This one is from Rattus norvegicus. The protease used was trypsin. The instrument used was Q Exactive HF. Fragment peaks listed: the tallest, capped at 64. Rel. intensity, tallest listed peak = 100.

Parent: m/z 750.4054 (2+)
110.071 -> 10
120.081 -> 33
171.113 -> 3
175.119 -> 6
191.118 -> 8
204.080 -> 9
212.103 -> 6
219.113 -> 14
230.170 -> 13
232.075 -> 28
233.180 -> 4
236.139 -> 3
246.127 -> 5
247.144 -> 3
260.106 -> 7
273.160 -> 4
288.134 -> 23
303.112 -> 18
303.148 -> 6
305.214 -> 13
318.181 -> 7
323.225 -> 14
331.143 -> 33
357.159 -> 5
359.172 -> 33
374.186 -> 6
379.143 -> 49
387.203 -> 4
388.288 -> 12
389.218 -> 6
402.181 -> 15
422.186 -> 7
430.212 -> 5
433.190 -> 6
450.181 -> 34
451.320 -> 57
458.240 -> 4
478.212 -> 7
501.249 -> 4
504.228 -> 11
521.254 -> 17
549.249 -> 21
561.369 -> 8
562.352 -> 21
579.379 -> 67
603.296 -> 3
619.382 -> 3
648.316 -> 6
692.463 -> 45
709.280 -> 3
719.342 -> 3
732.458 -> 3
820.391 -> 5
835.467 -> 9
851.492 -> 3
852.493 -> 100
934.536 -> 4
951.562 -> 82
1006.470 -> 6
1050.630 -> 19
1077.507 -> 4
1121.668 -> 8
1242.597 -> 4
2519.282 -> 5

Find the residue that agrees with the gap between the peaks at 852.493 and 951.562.
The two peaks differ by 99.069; this matches valine (V), residue mass 99.068.

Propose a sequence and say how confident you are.
- FAC[+57.0215]AVVC[+57.0215]IQK[+304.2071] (prob. 0.99)

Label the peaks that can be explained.
451.320  y1
579.379  y2
692.463  y3
852.493  y4
951.562  y5
1050.630  y6
1121.668  y7
219.113  b2
379.143  b3
450.181  b4
549.249  b5
648.316  b6
561.369  y2-H2O
562.352  y2-NH3
835.467  y4-NH3
934.536  y5-NH3
191.118  a2
422.186  a4
521.254  a5
171.113  int(AV)
204.080  int(AC[+57.0215]-CO)
232.075  int(AC[+57.0215])
260.106  int(VC[+57.0215])
303.112  int(AC[+57.0215]A)
331.143  int(C[+57.0215]AV)
359.172  int(VVC[+57.0215])
402.181  int(C[+57.0215]IQ)
430.212  int(C[+57.0215]AVV)
501.249  int(VC[+57.0215]IQ)
120.081  immonium F
305.214  intact tag